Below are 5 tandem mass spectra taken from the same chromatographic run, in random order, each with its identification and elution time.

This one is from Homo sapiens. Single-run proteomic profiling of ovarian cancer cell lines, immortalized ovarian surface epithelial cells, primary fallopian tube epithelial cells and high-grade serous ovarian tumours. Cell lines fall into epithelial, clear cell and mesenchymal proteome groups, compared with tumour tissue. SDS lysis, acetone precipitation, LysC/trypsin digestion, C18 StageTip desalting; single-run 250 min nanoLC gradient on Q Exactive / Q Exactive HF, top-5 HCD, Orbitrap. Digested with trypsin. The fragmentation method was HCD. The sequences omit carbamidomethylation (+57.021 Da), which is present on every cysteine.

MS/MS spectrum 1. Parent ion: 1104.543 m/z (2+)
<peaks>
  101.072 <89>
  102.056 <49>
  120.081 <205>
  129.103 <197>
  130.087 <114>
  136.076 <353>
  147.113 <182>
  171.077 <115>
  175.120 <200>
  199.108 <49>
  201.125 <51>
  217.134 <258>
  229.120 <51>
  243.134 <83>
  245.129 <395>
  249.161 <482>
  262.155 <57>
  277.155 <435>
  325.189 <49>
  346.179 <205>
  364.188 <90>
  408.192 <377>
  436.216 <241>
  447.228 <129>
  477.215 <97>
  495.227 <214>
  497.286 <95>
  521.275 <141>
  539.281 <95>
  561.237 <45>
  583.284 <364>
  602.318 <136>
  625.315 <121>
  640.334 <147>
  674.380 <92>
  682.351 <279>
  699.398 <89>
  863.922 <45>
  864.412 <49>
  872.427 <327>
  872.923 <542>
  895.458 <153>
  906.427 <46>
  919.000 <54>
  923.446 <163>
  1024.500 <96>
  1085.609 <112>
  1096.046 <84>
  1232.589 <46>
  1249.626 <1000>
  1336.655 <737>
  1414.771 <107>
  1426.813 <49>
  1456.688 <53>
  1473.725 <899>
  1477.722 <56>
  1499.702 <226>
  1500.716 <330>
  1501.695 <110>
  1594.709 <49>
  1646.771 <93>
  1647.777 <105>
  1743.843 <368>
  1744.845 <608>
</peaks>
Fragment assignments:
- y11, 1249.63
- y12, 1336.66
- y15 isotope, 1744.85
- a2, 249.16
- b2, 277.16
- y2-NH3, 245.13
- int PFY, 408.19
- y15, 1743.84
- y5, 583.28
- Y immonium, 136.08
- y13 isotope, 1500.72
- b7, 872.43
- y6, 682.35
- y4, 436.22
- y13, 1499.70
- int PFYS, 495.23
- F immonium, 120.08
- b3-H2O, 346.18
- y1, 175.12
- y8, 895.46
- b4-H2O, 447.23
- y11 2+, 625.32
- y14 isotope, 1647.78
- y9, 1024.50
- y14, 1646.77
- b3, 364.19
- Q immonium, 101.07
- y2, 262.16
- int TP, 199.11
- E immonium, 102.06
- y11-NH3, 1232.59
- y15-NH3 2+, 863.92
Assignment: IYSTPFYSPQENVVFSSSR [0.99]
RT: 203.6 min

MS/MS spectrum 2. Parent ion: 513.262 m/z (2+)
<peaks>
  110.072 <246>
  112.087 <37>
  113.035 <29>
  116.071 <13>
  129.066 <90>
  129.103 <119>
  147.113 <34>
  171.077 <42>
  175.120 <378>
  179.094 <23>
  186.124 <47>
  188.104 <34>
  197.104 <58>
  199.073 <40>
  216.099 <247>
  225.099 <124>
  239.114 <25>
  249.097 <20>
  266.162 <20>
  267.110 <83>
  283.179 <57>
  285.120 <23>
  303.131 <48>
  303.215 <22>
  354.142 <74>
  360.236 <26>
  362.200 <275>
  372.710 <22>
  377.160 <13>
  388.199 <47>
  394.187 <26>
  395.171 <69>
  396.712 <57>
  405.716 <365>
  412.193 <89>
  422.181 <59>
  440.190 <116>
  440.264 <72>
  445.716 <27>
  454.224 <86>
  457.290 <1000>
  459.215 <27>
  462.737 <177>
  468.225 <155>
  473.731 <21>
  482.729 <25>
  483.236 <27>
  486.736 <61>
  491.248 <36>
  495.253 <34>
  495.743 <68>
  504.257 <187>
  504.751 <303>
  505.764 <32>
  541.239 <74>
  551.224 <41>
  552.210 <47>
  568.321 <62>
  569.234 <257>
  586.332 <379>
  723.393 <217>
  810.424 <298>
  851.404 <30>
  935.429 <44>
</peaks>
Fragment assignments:
- y4, 457.29
- y5, 586.33
- y1, 175.12
- y7 2+, 405.72
- precursor-NH3 2+, 504.75
- y7, 810.42
- y6 2+, 362.20
- b5, 569.23
- b2, 216.10
- H immonium, 110.07
- y6, 723.39
- precursor-H2O 2+, 504.26
- y8 2+, 462.74
- int SH, 225.10
- b4, 440.19
- a4, 412.19
- y8-NH3 2+, 454.22
- int HE, 267.11
- int SHE, 354.14
- a5, 541.24
- y4-NH3, 440.26
- y5-H2O, 568.32
- b4-H2O, 422.18
- int SH-CO, 197.10
- y7-H2O 2+, 396.71
- int PGK, 283.18
- b3, 303.13
- int GK, 186.12
- b5-NH3, 552.21
- b5-H2O, 551.22
- b2-NH3, 199.07
- R-NH3 immonium, 112.09
- a2, 188.10
- b8, 851.40
- y3, 360.24
- int HE-CO, 239.11
- b5 2+, 285.12
- y2, 303.22
- int HE-H2O, 249.10
Assignment: TNSHEPGKR [0.99]
RT: 12.0 min

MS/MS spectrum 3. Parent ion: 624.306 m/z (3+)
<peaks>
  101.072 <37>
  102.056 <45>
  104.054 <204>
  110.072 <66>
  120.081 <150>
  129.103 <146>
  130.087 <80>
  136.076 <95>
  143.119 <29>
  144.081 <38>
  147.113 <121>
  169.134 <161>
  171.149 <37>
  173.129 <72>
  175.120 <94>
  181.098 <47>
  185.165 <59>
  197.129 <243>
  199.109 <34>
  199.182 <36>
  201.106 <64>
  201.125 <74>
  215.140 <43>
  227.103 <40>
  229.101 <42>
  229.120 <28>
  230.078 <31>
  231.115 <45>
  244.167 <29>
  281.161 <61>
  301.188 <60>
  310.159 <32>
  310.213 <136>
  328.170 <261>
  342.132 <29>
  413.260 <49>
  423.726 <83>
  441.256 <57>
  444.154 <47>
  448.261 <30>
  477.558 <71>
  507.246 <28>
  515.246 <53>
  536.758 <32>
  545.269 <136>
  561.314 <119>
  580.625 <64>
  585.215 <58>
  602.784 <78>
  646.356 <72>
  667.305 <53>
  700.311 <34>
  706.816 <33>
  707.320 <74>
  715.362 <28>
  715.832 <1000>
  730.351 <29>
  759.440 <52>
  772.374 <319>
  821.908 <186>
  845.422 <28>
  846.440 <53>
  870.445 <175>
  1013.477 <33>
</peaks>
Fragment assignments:
- y12 2+, 715.83
- y13 2+, 772.37
- b3, 328.17
- int PV, 197.13
- M immonium, 104.05
- y14 2+, 821.91
- int PV-CO, 169.13
- int PVL, 310.21
- y9 2+, 545.27
- y4, 561.31
- y1, 175.12
- y7 2+, 423.73
- y10 2+, 602.78
- y12-NH3 2+, 707.32
- a2, 201.11
- y15 3+, 580.63
- y4 2+, 281.16
- int PEDQD, 585.22
- b4, 441.26
- y7, 846.44
- y11 2+, 667.31
- a4, 413.26
- E immonium, 102.06
- b2, 229.10
- int PE, 227.10
- Q immonium, 101.07
- int PE-CO, 199.11
- y9-NH3 2+, 536.76
- b3-H2O, 310.16
- int PED, 342.13
- y6-NH3, 730.35
Assignment: MPVLPEDQDVADERTR [0.99]
RT: 114.8 min

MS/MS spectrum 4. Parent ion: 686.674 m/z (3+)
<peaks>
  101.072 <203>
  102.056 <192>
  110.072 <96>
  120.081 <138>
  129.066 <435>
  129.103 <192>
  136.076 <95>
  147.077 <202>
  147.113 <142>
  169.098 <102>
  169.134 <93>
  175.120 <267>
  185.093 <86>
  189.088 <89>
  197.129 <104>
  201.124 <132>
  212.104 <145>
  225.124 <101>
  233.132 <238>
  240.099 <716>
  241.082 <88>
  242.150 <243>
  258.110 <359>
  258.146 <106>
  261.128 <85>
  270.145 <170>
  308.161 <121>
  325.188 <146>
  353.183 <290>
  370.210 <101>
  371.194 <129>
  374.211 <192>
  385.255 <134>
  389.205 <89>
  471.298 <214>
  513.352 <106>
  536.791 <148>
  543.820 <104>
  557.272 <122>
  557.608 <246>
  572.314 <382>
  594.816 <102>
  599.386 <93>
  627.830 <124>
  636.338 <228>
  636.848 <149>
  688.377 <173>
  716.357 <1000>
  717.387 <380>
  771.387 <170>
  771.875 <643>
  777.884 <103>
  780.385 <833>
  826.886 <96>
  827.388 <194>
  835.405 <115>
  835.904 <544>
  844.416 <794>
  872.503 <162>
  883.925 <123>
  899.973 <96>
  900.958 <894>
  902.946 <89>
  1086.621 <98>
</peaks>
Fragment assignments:
- y12 2+, 716.36
- y15 2+, 900.96
- y13 2+, 780.39
- y14 2+, 844.42
- b2-H2O, 240.10
- y13-NH3 2+, 771.88
- y14-NH3 2+, 835.90
- int AG, 129.07
- y10 2+, 572.31
- b2, 258.11
- b3-H2O, 353.18
- y1, 175.12
- int QL, 242.15
- y11 2+, 636.34
- Q immonium, 101.07
- a1, 102.06
- y13-H2O 2+, 771.39
- y9 2+, 536.79
- b3, 371.19
- y11-NH3 2+, 627.83
- y14-H2O 2+, 835.41
- int QLQ, 370.21
- b2-NH3, 241.08
Assignment: EQLQQCQAEEEAGLLRR [0.99]
RT: 112.8 min

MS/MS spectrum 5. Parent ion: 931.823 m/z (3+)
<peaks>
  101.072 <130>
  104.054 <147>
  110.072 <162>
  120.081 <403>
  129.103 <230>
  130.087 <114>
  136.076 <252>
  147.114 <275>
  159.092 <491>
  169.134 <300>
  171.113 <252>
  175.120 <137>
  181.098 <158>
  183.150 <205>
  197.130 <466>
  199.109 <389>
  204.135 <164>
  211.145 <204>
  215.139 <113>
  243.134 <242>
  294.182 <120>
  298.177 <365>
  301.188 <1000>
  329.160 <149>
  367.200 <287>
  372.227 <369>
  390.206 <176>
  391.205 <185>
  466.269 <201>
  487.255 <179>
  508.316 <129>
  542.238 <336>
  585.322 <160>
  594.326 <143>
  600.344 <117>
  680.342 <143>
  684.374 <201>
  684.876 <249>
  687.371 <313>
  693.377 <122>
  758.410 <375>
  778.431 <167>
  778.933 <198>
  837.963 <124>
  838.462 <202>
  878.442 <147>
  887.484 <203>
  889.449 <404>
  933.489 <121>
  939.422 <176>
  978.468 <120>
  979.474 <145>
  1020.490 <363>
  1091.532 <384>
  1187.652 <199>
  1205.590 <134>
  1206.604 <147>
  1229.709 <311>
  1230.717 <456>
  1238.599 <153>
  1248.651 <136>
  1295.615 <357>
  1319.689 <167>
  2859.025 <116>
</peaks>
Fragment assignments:
- y3, 301.19
- b2, 197.13
- y9, 889.45
- F immonium, 120.08
- int PT, 199.11
- y11, 1091.53
- y8, 758.41
- y4, 372.23
- b3, 298.18
- y10, 1020.49
- y13, 1295.62
- y7, 687.37
- a2, 169.13
- y1, 147.11
- int LG, 171.11
- b14-H2O 2+ isotope, 684.88
- y1-H2O, 129.10
- int PL-CO, 183.15
- int PL, 211.15
- b18 2+, 887.48
- b14-H2O 2+, 684.37
- b12, 1187.65
- b16 2+ isotope, 778.93
- y5, 487.26
- b16 2+, 778.43
- y2, 204.14
- H immonium, 110.07
- b12-H2O 2+, 585.32
- int PT-H2O, 181.10
- y12, 1238.60
- M immonium, 104.05
- b12 2+, 594.33
- y25 2+, 1248.65
- b5, 508.32
- b14 2+, 693.38
- y6, 600.34
- y1-NH3, 130.09
- int TL, 215.14
Assignment: VPTPLPSIHSASPTLGFAMMASLDAPGK [0.99]
RT: 240.0 min